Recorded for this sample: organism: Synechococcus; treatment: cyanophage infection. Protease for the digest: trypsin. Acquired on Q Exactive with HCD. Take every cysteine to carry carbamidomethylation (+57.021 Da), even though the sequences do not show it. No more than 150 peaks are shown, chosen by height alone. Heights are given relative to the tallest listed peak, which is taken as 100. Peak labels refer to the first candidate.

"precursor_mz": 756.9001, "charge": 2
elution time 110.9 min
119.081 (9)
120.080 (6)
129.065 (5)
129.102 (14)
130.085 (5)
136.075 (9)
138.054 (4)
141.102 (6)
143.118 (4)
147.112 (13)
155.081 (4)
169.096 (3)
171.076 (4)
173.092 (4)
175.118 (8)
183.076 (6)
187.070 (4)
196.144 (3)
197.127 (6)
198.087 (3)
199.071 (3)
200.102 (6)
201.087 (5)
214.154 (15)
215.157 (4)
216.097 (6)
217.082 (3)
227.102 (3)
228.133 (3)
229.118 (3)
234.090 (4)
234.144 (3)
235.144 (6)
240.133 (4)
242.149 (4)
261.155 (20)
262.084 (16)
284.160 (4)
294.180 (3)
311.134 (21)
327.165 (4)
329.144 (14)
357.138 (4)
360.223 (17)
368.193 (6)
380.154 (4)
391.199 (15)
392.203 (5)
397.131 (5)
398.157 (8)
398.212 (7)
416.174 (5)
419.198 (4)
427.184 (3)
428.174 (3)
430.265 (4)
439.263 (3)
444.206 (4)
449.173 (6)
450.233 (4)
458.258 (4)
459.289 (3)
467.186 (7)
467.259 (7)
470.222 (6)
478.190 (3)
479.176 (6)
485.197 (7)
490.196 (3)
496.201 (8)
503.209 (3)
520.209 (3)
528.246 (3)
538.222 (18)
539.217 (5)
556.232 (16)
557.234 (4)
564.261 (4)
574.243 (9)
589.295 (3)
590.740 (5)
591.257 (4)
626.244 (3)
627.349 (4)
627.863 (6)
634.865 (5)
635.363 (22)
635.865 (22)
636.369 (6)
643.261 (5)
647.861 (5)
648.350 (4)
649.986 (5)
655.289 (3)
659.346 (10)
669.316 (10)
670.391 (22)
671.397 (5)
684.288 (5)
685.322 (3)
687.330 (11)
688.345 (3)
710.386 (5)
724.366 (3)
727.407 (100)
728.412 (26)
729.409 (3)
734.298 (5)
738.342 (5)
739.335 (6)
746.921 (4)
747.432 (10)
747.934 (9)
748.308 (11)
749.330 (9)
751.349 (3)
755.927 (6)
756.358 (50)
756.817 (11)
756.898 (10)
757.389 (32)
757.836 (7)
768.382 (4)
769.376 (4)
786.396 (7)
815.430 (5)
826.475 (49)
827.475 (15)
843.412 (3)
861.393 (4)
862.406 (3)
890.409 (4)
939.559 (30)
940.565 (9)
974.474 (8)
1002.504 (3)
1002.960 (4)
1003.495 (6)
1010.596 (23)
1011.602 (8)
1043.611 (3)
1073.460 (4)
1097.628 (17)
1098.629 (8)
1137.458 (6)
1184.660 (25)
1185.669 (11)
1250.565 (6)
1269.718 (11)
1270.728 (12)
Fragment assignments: y1 +K = 147.112, y2 +N = 261.155, y3 +V = 360.223, y4 +V = 459.289, y6 +PN = 670.391, y7 +G = 727.407, y8 +V = 826.475, y9 +L = 939.559, y10 +A = 1010.596, y11 +S = 1097.628, y12 +S = 1184.660, b2 +EA = 201.087, b3 +Q = 329.144, b4 +S = 416.174, b5 +S = 503.209, b6 +A = 574.243, b7 +L = 687.330, b8 +V = 786.396, b9 +G = 843.412, y1-H2O = 129.102, y1-NH3 = 130.085, y7-NH3 = 710.386, y13-H2O++ = 647.861, y13-NH3++ = 648.350, b2-H2O = 183.076, b3-H2O = 311.134, b5-H2O = 485.197, b6-H2O = 556.232, b7-H2O = 669.316, b8-H2O = 768.382, b8-NH3 = 769.376, a2 = 173.092, p++ = 756.898, internal GP = 155.081, internal QS-H2O = 198.087, internal AQ = 200.102, internal QS = 216.097, internal VGPN = 368.193, b6-H2O isotope = 557.234, y6 isotope = 671.397, y7 isotope = 728.412, y7 2nd isotope = 729.409, y8 isotope = 827.475, y9 isotope = 940.565, y10 isotope = 1011.602, y11 isotope = 1098.629, y12 isotope = 1185.669
Possible sequences:
1) EAQSSALVGPNVVNK - 99%
Monoisotopic mass: 1511.7944 Da
Mass error: -5.8 ppm
Matched intensity: 47%
Bond coverage: 12 of 14
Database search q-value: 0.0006
Precursor neutral mass: 1511.786 Da
Order not shown by the fragments: E1-A2, P10-N11